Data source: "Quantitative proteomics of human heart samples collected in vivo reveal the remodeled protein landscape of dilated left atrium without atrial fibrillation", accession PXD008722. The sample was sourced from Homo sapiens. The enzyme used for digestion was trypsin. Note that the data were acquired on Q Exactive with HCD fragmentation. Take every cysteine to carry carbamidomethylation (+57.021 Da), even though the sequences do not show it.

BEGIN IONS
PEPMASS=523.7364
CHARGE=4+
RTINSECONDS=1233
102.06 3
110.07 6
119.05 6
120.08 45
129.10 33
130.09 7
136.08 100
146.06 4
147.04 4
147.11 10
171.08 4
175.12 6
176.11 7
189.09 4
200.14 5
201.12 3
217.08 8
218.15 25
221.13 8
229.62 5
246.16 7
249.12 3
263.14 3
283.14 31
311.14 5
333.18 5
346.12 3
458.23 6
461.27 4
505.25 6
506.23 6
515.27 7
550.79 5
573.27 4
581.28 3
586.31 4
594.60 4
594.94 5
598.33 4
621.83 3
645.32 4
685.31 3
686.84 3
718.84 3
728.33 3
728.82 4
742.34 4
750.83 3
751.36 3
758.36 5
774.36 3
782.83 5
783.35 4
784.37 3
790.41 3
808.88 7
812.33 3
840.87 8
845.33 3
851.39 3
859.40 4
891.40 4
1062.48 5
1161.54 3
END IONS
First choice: YFTDEM[Oxidation]KVNW[Trp->Kynurenin]CHKDAK - highly likely
Modifications: oxidation on M6 and oxidation to kynurenine on W10; Elemental formula: C91H134N24O29S2; Mass error: -1.2 ppm; Intensity explained: 74%; Backbone bonds with an ion: 12 of 15; Taxon: Homo sapiens; Order taken from the database: Y1-F2, D4-E5, N9-W10
Fragment annotation: 136.08 (imm. Y); 120.08 (imm. F); 129.10 (y1-18); 283.14 (a2); 218.15 (y2); 147.11 (y1); 217.08 (internal TD); 221.13 (internal FT-28); 840.87 (y13(2+)); 808.88 (y13-64(2+)); 130.09 (y1-17); 110.07 (imm. H); 1062.48 (y8); 758.36 (y6); 594.94 (y14(3+) iso1); 311.14 (b2); 200.14 (y2-18); 333.18 (y3); 598.33 (y5); 645.32 (y10(2+)); 594.60 (y14(3+)); 859.40 (y14-64(2+)); 891.40 (y14(2+)); 461.27 (y4); 189.09 (internal TD-28); 686.84 (y11-64(2+)); 249.12 (internal FT); 201.12 (y2-17); 581.28 (y9(2+)); 346.12 (internal TDE); 1161.54 (y9); 774.36 (y12-18(2+)); 102.06 (imm. E); 718.84 (y11(2+))